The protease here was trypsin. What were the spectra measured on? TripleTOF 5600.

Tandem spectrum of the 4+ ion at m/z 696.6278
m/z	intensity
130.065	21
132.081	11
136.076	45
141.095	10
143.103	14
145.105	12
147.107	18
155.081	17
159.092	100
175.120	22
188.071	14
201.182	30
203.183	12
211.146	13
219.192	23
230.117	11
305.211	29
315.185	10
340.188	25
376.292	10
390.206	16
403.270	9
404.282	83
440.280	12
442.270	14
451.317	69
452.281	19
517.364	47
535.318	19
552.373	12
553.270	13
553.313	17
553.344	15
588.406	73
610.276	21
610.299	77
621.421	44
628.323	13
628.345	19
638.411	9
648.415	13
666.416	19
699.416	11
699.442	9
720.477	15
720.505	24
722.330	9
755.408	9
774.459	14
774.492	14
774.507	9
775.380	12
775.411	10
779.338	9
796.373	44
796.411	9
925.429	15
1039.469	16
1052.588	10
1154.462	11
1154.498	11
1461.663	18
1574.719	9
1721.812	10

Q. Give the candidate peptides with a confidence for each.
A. [iTRAQ8plex]-HADFPGSN[Deamidated]N[Deamidated]GTGLFQTIVGLK[iTRAQ8plex] (highly likely)

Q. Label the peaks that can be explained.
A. 451.317 = y1, 621.421 = y3, 720.505 = y4, 442.270 = b1, 628.345 = b3, 775.411 = b4, 1461.663 = b12, 1574.719 = b13, 1721.812 = b14, 925.429 = b15^2, 722.330 = b12-H2O^2, 305.211 = cleaved tag

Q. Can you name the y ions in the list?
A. y1, y3 and y4.

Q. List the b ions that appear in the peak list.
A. b1, b3, b4, b12, b13, b14 and b15.

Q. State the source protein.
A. Phosphoribulokinase (Ahy_Scaffold1g107368, A0A444WVJ5), residues 369 to 389.

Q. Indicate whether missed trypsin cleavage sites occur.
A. None present.